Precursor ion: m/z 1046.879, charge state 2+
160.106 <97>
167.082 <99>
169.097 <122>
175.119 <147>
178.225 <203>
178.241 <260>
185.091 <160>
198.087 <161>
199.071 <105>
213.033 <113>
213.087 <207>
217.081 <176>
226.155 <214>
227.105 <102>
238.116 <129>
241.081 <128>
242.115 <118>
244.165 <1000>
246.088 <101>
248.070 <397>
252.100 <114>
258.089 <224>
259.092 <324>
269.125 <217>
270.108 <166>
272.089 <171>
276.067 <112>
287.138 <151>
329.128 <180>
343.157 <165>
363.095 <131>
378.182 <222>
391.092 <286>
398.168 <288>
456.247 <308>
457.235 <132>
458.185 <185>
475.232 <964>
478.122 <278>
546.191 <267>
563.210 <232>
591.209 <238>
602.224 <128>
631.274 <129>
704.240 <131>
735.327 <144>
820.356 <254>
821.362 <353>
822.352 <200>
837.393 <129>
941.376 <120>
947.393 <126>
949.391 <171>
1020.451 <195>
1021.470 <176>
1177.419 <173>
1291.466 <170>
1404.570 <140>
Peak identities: y2-18 (226.16) | y2 (244.17) | b2 (248.07) | b3 (363.10) | internal C(cam)DD (391.09) | y4 (456.25) | internal LNDD (458.19) | b4 (478.12) | a5 (563.21) | b5 (591.21) | y8-98 (947.39) | y11-98 (1291.47) | y12-98 (1404.57)
Possible peptides:
  SC(cam)DDLLNDDC(cam)DS(ph)FPDPK: 0.99
Mods: carbamidomethylation on C2, carbamidomethylation on C10 and phosphorylation on S12 | Elemental formula: C81H122N21O38PS2 | Monoisotopic mass: 2091.7439 Da | Explained intensity: 31% | Backbone bonds with an ion: 6 of 16 | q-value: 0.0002 | Species: Mus musculus

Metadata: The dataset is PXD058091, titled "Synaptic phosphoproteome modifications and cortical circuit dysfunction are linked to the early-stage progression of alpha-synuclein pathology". Taxon: Mus musculus. Sample details: strain: C57; material: sensorimotor cortex homogenate; treatment: alpha-synuclein preformed fibrils; time: 3 months post-injection; extract: phosphopeptide enrichment (PolyMAC). The proteins underwent trypsin digestion. Fragmentation was carried out by HCD, with Orbitrap Fusion Lumos as the instrument.